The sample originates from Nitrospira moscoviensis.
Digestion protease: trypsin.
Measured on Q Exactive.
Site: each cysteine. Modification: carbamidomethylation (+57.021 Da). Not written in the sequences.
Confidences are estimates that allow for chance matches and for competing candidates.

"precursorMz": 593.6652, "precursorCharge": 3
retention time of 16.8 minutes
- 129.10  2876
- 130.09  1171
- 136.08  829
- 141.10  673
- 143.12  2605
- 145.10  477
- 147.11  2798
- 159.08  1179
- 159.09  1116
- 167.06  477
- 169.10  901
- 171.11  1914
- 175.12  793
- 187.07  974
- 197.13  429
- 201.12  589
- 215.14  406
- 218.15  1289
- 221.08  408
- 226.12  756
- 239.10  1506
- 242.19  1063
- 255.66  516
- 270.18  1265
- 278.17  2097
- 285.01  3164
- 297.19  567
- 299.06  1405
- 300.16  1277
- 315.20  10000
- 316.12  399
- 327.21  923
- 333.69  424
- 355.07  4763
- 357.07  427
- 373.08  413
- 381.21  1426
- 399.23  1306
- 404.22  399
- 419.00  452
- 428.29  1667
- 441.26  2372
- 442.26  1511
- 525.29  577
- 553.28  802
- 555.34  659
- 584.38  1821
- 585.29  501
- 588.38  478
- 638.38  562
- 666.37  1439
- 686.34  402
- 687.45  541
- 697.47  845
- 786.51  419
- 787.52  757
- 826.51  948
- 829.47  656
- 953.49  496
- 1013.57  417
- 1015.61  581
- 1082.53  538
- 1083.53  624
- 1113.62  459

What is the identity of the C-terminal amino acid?
K = lysine.

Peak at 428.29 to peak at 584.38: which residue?
The difference is 156.09, which corresponds to lysine (K) with formylation, residue mass 156.09.

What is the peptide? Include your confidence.
IGRNPQTGEEIK[+27.9949]IPAK
How sure: 0.90

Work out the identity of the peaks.
y1	147.11
y2	218.15
y3	315.20
y4	428.29
y5	584.38
y6	697.47
y7	826.51
y10	1113.62
b2	171.11
b3	327.21
b4	441.26
b6	666.37
b6^2	333.69
b9	953.49
b10	1082.53
y1-H2O	129.10
y1-NH3	130.09
y2-NH3	201.12
y3-H2O	297.19
a2	143.12
a6	638.38
int. PA-CO	141.10
int. TG	159.08
int. PA	169.10
int. GE	187.07
int. PQ	226.12
int. IK[+27.9949]-CO	242.19
int. IK[+27.9949]	270.18
int. GEE	316.12
int. EIK[+27.9949]-H2O	381.21
int. EIK[+27.9949]	399.23
b10 isotope	1083.53

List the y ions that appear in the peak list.
y1, y2, y3, y4, y5, y6, y7 and y10.